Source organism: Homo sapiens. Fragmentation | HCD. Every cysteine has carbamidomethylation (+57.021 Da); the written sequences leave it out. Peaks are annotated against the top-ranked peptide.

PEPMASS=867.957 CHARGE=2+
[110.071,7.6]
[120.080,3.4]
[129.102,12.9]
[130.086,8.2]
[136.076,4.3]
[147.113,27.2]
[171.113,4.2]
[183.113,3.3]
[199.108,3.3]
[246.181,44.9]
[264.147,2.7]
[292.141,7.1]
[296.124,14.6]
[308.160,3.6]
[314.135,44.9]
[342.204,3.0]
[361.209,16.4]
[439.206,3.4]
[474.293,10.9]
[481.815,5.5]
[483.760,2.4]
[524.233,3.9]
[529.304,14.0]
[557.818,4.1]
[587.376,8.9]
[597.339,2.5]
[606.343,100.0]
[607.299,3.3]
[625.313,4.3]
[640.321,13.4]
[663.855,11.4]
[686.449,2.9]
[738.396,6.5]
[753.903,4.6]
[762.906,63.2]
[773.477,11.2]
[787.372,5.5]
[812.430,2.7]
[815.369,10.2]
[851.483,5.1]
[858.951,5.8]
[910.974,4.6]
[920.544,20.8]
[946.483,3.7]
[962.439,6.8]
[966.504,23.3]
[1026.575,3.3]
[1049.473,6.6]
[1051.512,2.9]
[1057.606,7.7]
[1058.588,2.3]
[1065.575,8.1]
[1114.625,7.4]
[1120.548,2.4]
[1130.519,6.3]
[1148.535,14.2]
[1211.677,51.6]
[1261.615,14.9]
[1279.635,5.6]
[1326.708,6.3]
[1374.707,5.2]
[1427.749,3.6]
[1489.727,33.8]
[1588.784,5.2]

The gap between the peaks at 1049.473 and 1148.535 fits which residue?
Peak-to-peak difference 99.062; matches valine (V), residue mass 99.068.

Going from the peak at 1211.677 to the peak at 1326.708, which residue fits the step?
Gap 115.031: aspartate (D), residue mass 115.027.

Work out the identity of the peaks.
110.071 [imm(H)], 120.080 [imm(F)], 129.102 [y1-H2O], 130.086 [y1-NH3], 147.113 [y1], 171.113 [internal PT-CO], 183.113 [a2], 199.108 [internal PT], 246.181 [y2], 292.141 [internal PGH], 296.124 [internal PTD-H2O], 308.160 [b3], 314.135 [internal PTD], 342.204 [internal LLD], 361.209 [y3], 439.206 [internal PGHF], 474.293 [y4], 524.233 [b5], 529.304 [y9(2+)], 557.818 [y10(2+)], 587.376 [y5], 597.339 [y11-H2O(2+)], 606.343 [y11(2+)], 625.313 [internal PGHFSV], 663.855 [y12(2+)], 686.449 [y6], 753.903 [y14-H2O(2+)], 762.906 [y14(2+)], 773.477 [y7], 787.372 [a8], 815.369 [b8], 858.951 [precursor-H2O(2+)], 920.544 [y8], 962.439 [b9], 1049.473 [b10], 1057.606 [y9], 1114.625 [y10], 1120.548 [a11], 1130.519 [b11-H2O], 1148.535 [b11], 1211.677 [y11], 1261.615 [b12], 1326.708 [y12], 1374.707 [b13], 1427.749 [y13], 1489.727 [b14], 1588.784 [b15]

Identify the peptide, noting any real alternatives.
[Gln->pyro-Glu]-QVPTDPGHFSVLLDVK, 99%